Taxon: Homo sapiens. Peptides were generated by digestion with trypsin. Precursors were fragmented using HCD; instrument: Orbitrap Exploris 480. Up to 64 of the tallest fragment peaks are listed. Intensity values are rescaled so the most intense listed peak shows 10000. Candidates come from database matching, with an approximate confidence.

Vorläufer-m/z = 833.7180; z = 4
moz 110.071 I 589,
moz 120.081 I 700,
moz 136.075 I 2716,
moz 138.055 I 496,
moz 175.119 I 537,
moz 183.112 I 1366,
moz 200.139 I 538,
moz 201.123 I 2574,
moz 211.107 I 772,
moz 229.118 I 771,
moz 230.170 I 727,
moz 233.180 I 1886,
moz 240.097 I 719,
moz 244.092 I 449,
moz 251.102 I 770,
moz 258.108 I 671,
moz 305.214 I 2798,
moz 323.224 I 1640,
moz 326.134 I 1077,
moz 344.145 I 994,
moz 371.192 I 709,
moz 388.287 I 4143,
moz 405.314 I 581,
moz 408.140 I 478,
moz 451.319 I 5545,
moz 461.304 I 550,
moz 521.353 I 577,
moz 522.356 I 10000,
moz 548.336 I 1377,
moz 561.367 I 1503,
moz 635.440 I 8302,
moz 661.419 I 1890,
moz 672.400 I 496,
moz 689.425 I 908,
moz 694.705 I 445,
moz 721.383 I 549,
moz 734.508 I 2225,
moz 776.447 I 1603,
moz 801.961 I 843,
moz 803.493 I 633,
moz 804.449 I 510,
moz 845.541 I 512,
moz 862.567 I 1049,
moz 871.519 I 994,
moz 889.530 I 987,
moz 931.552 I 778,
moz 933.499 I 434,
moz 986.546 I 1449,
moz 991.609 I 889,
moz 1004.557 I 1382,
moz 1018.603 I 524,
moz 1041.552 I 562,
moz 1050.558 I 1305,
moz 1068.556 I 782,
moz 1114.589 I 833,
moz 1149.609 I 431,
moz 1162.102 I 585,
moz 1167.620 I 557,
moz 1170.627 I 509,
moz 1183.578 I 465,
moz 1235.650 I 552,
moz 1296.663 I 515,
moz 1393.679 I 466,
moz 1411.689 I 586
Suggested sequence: EVDLK[TMTpro]DYEDQQK[TMTpro]QLEQVIAK[TMTpro]
Match probability: 0.99
Could also be: n/a
Modified residues: a TMTpro tag on K5, a TMTpro tag on K12 and a TMTpro tag on K20
Chemical formula: C129[13C]21H246N30[15N]6O47
Calculated monoisotopic mass: 3330.8493 Da
Matched intensity: 75%
Observed mass: 3330.843 Da
Residues the ladder does not order: E1-V2, L4-K5, Q10-K12
Fragment annotation:
136.075  imm(Y)
201.123  a2
211.107  b2-H2O
229.118  b2
240.097  int(EQ-H2O)
244.092  int(DQ)
258.108  int(EQ)
305.214  cleaved tag
326.134  b3-H2O
344.145  b3
371.192  int(QLE)
408.140  int(DYE)
451.319  y1
522.356  y2
548.336  int(K[TMTpro]D)
561.367  int(QK[TMTpro])
635.440  y3
661.419  int(DLK[TMTpro])
689.425  int(QQK[TMTpro])
734.508  y4
776.447  int(DLK[TMTpro]D)
803.493  int(K[TMTpro]QLE)
804.449  int(DQQK[TMTpro])
845.541  y5-NH3
862.567  y5
871.519  b5-H2O
889.530  b5
986.546  b6-H2O
991.609  y6
1004.557  b6
1018.603  y12^2
1041.552  b12-H2O^2
1050.558  b12^2
1114.589  b13^2
1149.609  b7-H2O
1167.620  b7
1235.650  b15^2
1296.663  b8
1393.679  b9-H2O
1411.689  b9